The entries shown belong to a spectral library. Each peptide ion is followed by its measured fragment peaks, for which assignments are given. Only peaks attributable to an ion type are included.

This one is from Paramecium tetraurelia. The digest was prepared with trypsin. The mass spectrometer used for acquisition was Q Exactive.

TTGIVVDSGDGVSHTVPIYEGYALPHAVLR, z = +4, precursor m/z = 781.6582
110.072 : 4.5% <immonium H>
136.076 : 25.5% <immonium Y>
175.106 : 23.2% <a2>
183.150 : 8.6% <internal PI-CO>
203.103 : 15.4% <b2>
211.145 : 7.1% <internal PI>
215.103 : 1.3% <internal VD>
235.119 : 2.5% <internal PH>
242.114 : 28.3% <b3-H2O>
260.125 : 21.6% <b3>
270.182 : 6.7% <internal GIV>
272.160 : 4.6% <internal TGI>
288.204 : 2.7% <y2>
292.127 : 3.8% <internal GYA>
298.188 : 7.1% <y5²⁺>
314.172 : 2.5% <internal VVD>
345.214 : 22.9% <a4>
346.715 : 23.6% <y6²⁺>
350.136 : 5.4% <internal YEG>
355.197 : 2.8% <b4-H2O>
371.231 : 2.3% <internal TGIV>
373.206 : 15.6% <b4>
387.273 : 3.2% <y3>
403.255 : 2.3% <y7²⁺>
438.775 : 2.3% <y8²⁺>
444.284 : 2.9% <a5>
454.266 : 4.7% <b5-H2O>
458.310 : 6.8% <y4>
472.277 : 5.0% <b5>
503.254 : 4.3% <internal PIYE>
548.818 : 3.6% <y10²⁺>
560.273 : 3.9% <internal PIYEG>
571.347 : 1.1% <b6>
595.367 : 5.0% <y5>
675.389 : 1.3% <y6-NH3>
692.419 : 100.0% <y6>
727.067 : 1.3% <y20³⁺>
799.937 : 13.7% <y14²⁺>
805.503 : 19.8% <y7>
813.414 : 1.4% <y23³⁺>
851.767 : 3.4% <y24³⁺>
876.542 : 26.0% <y8>
884.779 : 6.1% <y25³⁺>
1012.029 : 3.8% <y18²⁺>
1039.601 : 8.7% <y9>
1096.631 : 28.3% <y10>
1219.613 : 5.7% <y23²⁺>
1225.670 : 13.2% <y11>
1277.140 : 12.2% <y24²⁺>
1326.666 : 3.4% <y25²⁺>
1388.734 : 12.1% <y12>
1598.865 : 17.3% <y14>
Chance of being right: 0.99

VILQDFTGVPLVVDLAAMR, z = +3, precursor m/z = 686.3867
104.055 : 7.5% <immonium M>
120.082 : 9.0% <immonium F>
175.120 : 18.8% <y1>
185.165 : 12.8% <a2>
310.212 : 8.5% <internal VPL>
377.198 : 11.9% <y3>
448.234 : 26.9% <y4>
561.321 : 60.6% <y5>
676.347 : 57.9% <y6>
775.414 : 82.7% <y7>
856.454 : 8.3% <b8-H2O>
874.475 : 100.0% <b8>
973.536 : 12.5% <b9>
987.559 : 12.9% <y9>
1084.625 : 60.0% <y10>
Chance of being right: 0.99

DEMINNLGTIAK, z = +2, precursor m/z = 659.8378
104.054 : 31.5% <immonium M>
129.103 : 75.6% <y1-H2O>
147.114 : 23.8% <y1>
201.124 : 36.2% <y2-NH3>
245.078 : 100.0% <b2>
376.112 : 11.3% <b3>
432.281 : 10.9% <y4>
489.308 : 12.3% <y5>
830.465 : 43.3% <y8>
943.559 : 12.0% <y9>
1074.597 : 9.6% <y10>
Chance of being right: 0.99

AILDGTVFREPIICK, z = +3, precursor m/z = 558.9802
120.082 : 1.3% <immonium F>
129.102 : 15.9% <y1-H2O>
130.085 : 7.8% <y1-NH3>
147.113 : 14.5% <y1>
157.134 : 100.0% <a2>
185.129 : 26.5% <b2>
201.124 : 4.7% <internal TV>
211.145 : 1.6% <internal PI>
217.102 : 1.7% <internal IC>
229.119 : 5.3% <internal LD>
232.110 : 5.9% <y2-H2O>
250.121 : 36.2% <y2>
286.138 : 1.7% <internal LDG>
363.208 : 14.4% <y3>
373.175 : 1.0% <internal DGTV>
387.188 : 1.6% <internal LDGT>
503.283 : 1.3% <y8²⁺>
552.818 : 1.3% <y9²⁺>
573.343 : 6.0% <y5>
603.339 : 1.5% <y10²⁺>
631.850 : 34.4% <y11²⁺>
680.357 : 2.8% <y12-H2O²⁺>
684.367 : 1.1% <y6-H2O>
689.363 : 30.7% <y12²⁺>
702.389 : 1.4% <y6>
736.898 : 3.3% <y13-H2O²⁺>
745.904 : 51.3% <y13²⁺>
841.456 : 1.3% <y7-NH3>
858.475 : 3.2% <y7>
987.532 : 5.9% <y8-H2O>
1005.555 : 8.7% <y8>
1104.626 : 4.8% <y9>
1262.691 : 4.1% <y11>
1377.708 : 3.1% <y12>
Chance of being right: 0.99